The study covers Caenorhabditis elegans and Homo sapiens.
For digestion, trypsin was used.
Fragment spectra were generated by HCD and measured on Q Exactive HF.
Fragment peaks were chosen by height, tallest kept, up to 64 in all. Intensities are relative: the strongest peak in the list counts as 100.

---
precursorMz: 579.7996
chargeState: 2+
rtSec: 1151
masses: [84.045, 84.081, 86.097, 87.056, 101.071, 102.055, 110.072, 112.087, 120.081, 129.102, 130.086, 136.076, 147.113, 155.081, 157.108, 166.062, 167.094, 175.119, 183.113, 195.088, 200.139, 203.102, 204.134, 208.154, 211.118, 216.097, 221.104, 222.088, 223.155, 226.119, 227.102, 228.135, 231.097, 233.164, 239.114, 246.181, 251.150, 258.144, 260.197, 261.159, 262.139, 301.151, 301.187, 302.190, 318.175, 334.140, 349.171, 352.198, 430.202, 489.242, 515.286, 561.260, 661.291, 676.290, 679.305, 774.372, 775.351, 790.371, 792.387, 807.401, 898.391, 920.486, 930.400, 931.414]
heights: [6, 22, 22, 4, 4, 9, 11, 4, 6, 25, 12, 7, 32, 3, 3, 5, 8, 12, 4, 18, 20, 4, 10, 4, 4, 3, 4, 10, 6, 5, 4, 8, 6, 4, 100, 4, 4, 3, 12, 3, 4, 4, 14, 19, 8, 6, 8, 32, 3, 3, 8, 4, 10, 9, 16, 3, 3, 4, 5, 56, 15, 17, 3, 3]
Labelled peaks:
84.05  immonium E-18
84.08  immonium K-17
86.10  immonium L/I
102.06  immonium E
110.07  immonium H
112.09  immonium R-17
129.10  y1-18
130.09  y1-17
136.08  immonium Y
147.11  y1
211.12  a2
221.10  b2-18
223.16  internal HI-28
239.11  b2
251.15  internal HI
262.14  y2
352.20  b3
661.29  internal PYRED
790.37  y6-17
807.40  y6
920.49  y7
Sequences that fit:
- THIPYREDK | 0.95
Modified residues: none; Chemical formula: C51H79N15O16; Monoisotopic mass: 1157.5829 Da; Precursor mass error: +1.5 ppm; From protein: Casein kinase I isoform alpha (kin-19, P42168); Protein's organism: Caenorhabditis elegans; Order not shown by the fragments: T1-H2, P4-E7